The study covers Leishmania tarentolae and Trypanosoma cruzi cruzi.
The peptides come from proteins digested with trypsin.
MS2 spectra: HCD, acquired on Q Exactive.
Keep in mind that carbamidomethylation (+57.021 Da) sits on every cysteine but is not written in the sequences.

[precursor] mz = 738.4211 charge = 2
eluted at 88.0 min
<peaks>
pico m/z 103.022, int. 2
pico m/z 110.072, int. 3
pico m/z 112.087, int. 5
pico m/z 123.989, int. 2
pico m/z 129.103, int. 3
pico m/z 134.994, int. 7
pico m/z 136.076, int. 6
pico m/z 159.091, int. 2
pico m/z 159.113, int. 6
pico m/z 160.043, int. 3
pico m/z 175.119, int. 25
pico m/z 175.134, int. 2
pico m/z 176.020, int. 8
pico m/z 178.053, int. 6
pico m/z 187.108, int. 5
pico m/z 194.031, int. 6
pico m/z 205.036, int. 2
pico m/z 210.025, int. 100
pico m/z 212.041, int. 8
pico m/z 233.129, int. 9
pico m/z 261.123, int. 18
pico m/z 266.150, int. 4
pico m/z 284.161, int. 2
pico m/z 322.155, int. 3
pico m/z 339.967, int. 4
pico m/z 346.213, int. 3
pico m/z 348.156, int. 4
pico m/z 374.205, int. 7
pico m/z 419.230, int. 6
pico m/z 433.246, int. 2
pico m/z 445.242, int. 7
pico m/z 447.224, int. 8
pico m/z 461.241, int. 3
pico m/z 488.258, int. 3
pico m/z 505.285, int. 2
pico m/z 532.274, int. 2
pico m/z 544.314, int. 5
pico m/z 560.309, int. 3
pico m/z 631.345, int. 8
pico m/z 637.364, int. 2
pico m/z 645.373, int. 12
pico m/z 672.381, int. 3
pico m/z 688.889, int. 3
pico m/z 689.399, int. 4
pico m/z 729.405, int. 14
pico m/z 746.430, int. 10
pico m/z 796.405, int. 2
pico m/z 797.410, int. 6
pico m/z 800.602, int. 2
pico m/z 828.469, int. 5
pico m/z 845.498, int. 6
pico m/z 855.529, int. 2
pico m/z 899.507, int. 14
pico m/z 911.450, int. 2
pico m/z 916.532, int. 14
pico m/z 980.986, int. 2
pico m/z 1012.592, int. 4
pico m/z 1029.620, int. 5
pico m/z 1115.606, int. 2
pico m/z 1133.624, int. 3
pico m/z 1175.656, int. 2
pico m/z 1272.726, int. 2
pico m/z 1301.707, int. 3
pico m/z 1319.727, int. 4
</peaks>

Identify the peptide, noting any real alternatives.
- VSPYIAVGALSSRR - firm, 99%

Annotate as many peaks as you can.
- 175.119: y1
- 916.532: y9
- 899.507: y9-NH3
- 645.373: y12++
- 746.430: y7
- 447.224: b4
- 631.345: b6
- 445.242: internal-PYIA
- 845.498: y8
- 159.113: a2
- 136.076: imm(Y)
- 419.230: a4
- 828.469: y8-NH3
- 112.087: imm(R-NH3)
- 1029.620: y10
- 187.108: b2
- 544.314: internal-PYIAV
- 1012.592: y10-NH3
- 348.156: internal-SPY
- 266.150: b3-H2O
- 689.399: y6
- 560.309: b5
- 672.381: y6-NH3
- 461.241: internal-SPYI
- 688.889: y13++
- 488.258: y4-NH3
- 505.285: y4
- 1175.656: y11-NH3
- 284.161: b3

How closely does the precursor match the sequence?
+1.4 ppm, based on a calculated m/z of 738.4201.